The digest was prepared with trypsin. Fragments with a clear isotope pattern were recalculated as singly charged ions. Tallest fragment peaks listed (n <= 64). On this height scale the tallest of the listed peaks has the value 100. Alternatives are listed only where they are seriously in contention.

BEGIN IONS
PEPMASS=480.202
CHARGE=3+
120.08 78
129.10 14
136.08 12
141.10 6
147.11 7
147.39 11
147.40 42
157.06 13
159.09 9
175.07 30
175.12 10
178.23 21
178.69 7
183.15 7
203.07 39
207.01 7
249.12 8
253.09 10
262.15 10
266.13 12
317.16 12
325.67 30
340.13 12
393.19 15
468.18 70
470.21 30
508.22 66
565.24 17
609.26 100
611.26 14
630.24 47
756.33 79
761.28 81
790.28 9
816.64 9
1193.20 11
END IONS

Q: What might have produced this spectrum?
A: DSHQPIMC(+57.02)C(+57.02)YK
Reliability: 99%

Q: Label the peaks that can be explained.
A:
- y1-H2O+, 129.10
- Imm-Y, 136.08
- y1+, 147.11
- a2+, 175.07
- b2+, 203.07
- b3+, 340.13
- b4+, 468.18
- y3+, 470.21
- b5+, 565.24
- y4+, 630.24
- y5+, 761.28

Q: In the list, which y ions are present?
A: y1, y3, y4 and y5.

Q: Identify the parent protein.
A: Cytoplasmic phosphatidylinositol transfer protein 1 (LOC113498429, A0A7E5W1P2, Trichoplusia ni), residues 177 to 187.

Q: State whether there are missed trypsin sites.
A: The peptide contains none.